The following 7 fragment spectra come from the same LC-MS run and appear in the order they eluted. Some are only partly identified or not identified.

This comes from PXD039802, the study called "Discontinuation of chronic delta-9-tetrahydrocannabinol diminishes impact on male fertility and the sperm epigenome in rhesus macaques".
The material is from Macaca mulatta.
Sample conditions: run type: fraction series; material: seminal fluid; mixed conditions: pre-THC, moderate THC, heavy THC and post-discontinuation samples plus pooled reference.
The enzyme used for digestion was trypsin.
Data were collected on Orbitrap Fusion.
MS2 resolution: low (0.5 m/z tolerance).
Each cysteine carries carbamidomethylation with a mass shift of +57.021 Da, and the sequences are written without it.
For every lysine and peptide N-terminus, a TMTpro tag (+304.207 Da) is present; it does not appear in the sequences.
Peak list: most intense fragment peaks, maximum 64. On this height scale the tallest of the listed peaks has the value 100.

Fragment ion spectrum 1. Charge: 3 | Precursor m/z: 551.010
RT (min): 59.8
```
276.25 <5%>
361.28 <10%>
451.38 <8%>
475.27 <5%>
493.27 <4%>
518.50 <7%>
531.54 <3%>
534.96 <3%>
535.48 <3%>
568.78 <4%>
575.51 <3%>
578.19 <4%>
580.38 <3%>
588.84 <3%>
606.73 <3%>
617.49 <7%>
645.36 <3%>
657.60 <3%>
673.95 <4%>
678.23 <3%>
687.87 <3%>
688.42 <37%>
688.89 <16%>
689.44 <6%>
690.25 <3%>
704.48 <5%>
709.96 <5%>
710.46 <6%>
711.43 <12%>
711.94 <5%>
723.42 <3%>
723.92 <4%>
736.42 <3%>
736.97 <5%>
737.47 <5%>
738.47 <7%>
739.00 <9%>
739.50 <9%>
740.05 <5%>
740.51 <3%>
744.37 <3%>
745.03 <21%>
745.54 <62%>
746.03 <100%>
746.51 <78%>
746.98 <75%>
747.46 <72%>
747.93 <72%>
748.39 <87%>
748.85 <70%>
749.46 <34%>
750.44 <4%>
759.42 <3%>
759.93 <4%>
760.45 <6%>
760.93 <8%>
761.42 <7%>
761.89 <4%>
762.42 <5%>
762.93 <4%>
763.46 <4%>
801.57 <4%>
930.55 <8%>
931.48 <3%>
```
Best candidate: GLAAALENKR
How sure: high
Share of listed intensity explained: 9%
Cleavages seen: 6 of 9
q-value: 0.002
Labelled peaks:
ion	m/z
y3(2+)	361.28
b2	475.27
b4	617.49
b5	688.42
b9(2+)	739.00
b6	801.57
b7	930.55
b7 isotope	931.48

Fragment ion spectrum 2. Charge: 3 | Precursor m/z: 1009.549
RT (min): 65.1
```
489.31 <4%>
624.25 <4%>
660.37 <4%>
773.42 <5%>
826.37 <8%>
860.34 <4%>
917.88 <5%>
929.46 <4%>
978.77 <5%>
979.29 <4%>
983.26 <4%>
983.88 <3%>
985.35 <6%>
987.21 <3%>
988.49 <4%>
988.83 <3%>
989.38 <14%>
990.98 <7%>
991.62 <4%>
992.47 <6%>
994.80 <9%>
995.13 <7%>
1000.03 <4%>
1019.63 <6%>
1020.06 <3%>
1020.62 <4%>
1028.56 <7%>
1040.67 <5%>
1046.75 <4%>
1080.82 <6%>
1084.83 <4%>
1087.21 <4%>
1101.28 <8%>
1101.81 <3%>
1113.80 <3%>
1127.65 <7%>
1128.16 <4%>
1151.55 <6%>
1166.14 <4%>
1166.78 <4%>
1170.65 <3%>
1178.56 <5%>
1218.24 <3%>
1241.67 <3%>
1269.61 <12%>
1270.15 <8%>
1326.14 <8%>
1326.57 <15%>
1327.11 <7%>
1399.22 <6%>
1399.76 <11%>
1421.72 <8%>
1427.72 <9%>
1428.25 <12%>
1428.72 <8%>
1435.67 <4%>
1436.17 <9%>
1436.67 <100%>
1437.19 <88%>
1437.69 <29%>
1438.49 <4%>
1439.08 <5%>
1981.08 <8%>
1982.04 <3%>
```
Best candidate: AIGGGLSSVGGGSSTIKYTTTSSSSR
How sure: high
Share of listed intensity explained: 25%
Cleavages seen: 12 of 25
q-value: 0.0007
Labelled peaks:
ion	m/z
b2	489.31
y6	624.25
b5	660.37
b6	773.42
y8	826.37
b7	860.34
b8-18	929.46
y9	989.38
y17(2+)	990.98
b17(2+)	1019.63
b9-18	1028.56
y18(2+)	1040.67
b9	1046.75
b18(2+)	1101.28
y20(2+)	1127.65
b19(2+)	1151.55
y24(2+)	1269.61
y25(2+)	1326.57
y10	1421.72
y17	1981.08
y17 isotope	1982.04

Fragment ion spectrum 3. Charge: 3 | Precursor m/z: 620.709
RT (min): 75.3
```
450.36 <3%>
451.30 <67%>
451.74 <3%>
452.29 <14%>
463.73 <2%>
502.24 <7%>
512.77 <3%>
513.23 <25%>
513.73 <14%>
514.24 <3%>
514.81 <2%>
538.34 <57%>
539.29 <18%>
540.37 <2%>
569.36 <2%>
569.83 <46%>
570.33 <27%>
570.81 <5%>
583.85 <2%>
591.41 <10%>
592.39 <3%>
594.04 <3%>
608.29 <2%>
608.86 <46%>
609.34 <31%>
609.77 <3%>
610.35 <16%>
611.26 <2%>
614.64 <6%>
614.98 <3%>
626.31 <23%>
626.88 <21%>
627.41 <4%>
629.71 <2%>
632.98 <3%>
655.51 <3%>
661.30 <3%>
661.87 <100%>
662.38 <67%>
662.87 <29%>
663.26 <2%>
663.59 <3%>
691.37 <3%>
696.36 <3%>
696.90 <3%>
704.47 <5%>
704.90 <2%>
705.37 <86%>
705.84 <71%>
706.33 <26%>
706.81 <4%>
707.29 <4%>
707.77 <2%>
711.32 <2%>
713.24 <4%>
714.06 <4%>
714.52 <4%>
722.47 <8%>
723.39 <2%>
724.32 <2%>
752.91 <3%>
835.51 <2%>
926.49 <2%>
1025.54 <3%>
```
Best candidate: YAATSQVLLASK
How sure: very high
Share of listed intensity explained: 47%
Cleavages seen: 7 of 11
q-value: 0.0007
Labelled peaks:
ion	m/z
y1	451.30
b7(2+)	513.23
y2	538.34
b8(2+)	569.83
y3-18	591.41
y3	609.34
b9(2+) or y9(2+)	626.31
b10(2+)	662.38
y4-18	704.47
b11(2+)	705.37
b4	711.32
y4	722.47
y4 isotope	723.39
b6	926.49
b7	1025.54

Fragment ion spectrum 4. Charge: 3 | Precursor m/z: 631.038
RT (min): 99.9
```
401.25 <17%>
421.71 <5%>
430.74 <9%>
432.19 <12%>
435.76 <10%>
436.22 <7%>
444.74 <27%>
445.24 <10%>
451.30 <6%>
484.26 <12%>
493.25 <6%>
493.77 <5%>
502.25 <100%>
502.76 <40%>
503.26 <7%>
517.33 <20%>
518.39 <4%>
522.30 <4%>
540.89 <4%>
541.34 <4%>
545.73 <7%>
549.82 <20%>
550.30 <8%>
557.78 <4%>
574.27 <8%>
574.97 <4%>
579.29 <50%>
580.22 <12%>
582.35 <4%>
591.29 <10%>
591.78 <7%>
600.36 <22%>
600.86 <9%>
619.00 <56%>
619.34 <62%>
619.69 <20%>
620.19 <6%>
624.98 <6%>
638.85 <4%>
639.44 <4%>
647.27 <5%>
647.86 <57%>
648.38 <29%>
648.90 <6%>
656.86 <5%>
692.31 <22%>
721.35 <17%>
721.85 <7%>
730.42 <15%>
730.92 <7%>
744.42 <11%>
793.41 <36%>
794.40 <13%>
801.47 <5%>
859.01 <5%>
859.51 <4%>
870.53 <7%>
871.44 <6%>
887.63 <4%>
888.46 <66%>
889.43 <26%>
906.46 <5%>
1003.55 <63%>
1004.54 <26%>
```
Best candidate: LVINGSPITIFQER
How sure: very high
Share of listed intensity explained: 60%
Cleavages seen: 10 of 13
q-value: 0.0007
Labelled peaks:
ion	m/z
y3	432.19
y7-18(2+) or b6(2+)	444.74
b7-18(2+)	484.26
y8(2+)	502.25
b2	517.33
b2 isotope	518.39
y9(2+)	545.73
b8(2+)	549.82
y10(2+)	574.27
y4	579.29
y4 isotope	580.22
b9-18(2+)	591.29
b9(2+)	600.36
b10-18(2+)	647.86
b10(2+)	656.86
y5	692.31
b11(2+)	730.42
b4	744.42
y6	793.41
b5	801.47
b13(2+)	859.01
b6-18	870.53
b6	888.46
b6 isotope	889.43
y7	906.46
y8	1003.55
y8 isotope	1004.54

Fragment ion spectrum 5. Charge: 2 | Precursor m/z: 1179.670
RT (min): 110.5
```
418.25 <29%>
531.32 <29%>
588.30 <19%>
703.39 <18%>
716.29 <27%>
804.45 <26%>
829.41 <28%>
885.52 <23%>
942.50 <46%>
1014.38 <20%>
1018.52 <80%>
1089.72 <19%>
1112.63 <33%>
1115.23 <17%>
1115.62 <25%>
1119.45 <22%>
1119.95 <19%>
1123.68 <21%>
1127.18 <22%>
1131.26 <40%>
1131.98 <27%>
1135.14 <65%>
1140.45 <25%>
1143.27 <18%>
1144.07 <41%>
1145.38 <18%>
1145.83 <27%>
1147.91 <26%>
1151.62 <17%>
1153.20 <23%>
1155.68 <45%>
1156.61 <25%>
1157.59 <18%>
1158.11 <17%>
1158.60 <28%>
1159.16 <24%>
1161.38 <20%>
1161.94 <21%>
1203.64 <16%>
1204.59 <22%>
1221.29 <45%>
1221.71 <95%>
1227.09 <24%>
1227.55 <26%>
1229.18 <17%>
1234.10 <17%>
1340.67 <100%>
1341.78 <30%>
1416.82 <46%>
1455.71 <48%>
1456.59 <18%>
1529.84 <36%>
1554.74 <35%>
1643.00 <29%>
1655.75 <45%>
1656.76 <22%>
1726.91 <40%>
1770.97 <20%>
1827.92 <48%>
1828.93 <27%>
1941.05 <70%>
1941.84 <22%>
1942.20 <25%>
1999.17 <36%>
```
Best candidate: ILTATVDNANVLLQIDNAR
How sure: very high
Share of listed intensity explained: 54%
Cleavages seen: 13 of 18
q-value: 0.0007
Labelled peaks:
ion	m/z
b1	418.25
b2	531.32
y5	588.30
b4	703.39
y6	716.29
b5	804.45
y7	829.41
b6-18	885.52
y8	942.50
b7	1018.52
b8-17	1115.62
y10	1155.68
y10 isotope	1156.61
b9	1203.64
y12	1340.67
y12 isotope	1341.78
b11	1416.82
y13	1455.71
y13 isotope	1456.59
b12	1529.84
y14	1554.74
b13	1643.00
y15	1655.75
y15 isotope	1656.76
y16	1726.91
b14	1770.97
y17	1827.92
y17 isotope	1828.93
y18	1941.05
b16	1999.17

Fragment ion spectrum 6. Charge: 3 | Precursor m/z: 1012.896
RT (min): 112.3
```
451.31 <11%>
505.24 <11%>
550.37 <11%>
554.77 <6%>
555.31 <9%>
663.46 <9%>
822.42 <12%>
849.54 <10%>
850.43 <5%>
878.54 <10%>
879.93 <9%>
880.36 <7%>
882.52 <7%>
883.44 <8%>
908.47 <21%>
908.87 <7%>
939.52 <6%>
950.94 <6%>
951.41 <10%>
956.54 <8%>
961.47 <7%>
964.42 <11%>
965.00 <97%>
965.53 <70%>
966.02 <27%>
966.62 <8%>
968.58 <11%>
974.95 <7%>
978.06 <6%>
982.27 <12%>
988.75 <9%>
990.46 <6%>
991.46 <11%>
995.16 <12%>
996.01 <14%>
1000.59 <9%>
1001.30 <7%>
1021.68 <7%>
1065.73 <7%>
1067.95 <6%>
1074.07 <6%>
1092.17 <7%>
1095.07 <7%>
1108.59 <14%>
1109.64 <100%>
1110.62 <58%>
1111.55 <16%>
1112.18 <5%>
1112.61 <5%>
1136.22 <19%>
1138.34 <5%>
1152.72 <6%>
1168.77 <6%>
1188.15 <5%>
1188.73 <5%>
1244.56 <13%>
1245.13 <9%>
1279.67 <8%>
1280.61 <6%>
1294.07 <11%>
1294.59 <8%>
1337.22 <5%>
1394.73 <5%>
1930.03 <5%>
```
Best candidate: VNHAVLAVGYGEENGIPYWIVK
How sure: high
Share of listed intensity explained: 37%
Cleavages seen: 10 of 21
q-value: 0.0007
Labelled peaks:
ion	m/z
y1	451.31
b7(2+)	505.24
y2	550.37
b8(2+)	554.77
y3	663.46
b13(2+)	822.42
y4	849.54
y4 isotope	850.43
y21(3+)	878.54
b14(2+)	879.93
b16(2+)	964.42
b8	1108.59
y6	1109.64
y6 isotope	1110.62
b20(2+)	1244.56
y8	1279.67
y8 isotope	1280.61
b21(2+)	1294.07

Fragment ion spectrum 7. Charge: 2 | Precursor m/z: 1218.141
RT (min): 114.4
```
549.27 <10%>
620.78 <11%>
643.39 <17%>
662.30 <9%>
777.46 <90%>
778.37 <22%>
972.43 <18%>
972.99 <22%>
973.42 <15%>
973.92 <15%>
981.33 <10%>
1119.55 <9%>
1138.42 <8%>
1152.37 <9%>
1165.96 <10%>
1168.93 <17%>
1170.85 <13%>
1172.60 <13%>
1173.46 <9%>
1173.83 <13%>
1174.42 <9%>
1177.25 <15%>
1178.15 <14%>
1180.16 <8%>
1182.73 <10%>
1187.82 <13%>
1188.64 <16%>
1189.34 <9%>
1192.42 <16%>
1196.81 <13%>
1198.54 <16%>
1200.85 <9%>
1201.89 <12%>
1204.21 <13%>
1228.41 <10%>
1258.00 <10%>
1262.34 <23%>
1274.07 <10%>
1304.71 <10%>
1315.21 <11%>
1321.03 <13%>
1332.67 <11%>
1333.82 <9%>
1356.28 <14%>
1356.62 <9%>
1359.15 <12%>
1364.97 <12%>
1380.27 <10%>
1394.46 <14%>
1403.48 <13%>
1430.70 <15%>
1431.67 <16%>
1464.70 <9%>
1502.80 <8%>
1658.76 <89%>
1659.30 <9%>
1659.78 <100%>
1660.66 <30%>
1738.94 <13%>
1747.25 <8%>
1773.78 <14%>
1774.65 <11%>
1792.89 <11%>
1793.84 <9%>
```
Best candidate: MLLDPMGGIVMTNDGNAILR
How sure: moderate
Labelled peaks:
ion	m/z
b2	549.27
y6	643.39
b3	662.30
b4	777.46
b4 isotope	778.37
b8	1119.55
y13-17	1356.62
y14	1430.70
y14 isotope	1431.67
y16	1658.76
b13-18	1659.78
b13-18 isotope	1660.66
y17	1773.78
y17 isotope	1774.65
b14	1792.89
b14 isotope	1793.84